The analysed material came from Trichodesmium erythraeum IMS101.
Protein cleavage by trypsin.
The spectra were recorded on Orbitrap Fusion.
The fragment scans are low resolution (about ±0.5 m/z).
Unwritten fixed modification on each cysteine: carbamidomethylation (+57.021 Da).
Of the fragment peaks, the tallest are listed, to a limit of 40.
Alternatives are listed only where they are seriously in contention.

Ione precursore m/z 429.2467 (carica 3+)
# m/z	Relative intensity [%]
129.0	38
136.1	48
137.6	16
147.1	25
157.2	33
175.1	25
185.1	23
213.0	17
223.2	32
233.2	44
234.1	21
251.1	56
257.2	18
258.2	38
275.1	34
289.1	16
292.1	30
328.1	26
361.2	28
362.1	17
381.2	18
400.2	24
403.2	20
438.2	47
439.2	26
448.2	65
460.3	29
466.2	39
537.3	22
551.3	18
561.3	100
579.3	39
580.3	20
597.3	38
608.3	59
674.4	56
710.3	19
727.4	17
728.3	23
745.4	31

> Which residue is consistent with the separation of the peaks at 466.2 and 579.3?
The gap comes to 113.1. The residue that fits is leucine or isoleucine (L/I), residue mass 113.1.

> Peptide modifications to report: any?
No reportable modification.

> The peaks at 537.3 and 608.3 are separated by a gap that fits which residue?
With a residue mass of 71.0, alanine (A) matches the gap of 71.0.

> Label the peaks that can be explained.
y1-H2O = 129.0; Imm-Y = 136.1; y1 = 147.1; a2 = 223.2; b2 = 251.1; y2-H2O = 257.2; y2 = 275.1; b3-H2O = 361.2; y3 = 438.2; b4-H2O = 448.2; b4 = 466.2; y4 = 537.3; b10-H2O 2+ or b5-H2O = 561.3; b5 = 579.3; b5 M+1 = 580.3; y5 = 608.3

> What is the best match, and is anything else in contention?
HLQSLVAVYQK, probability 0.99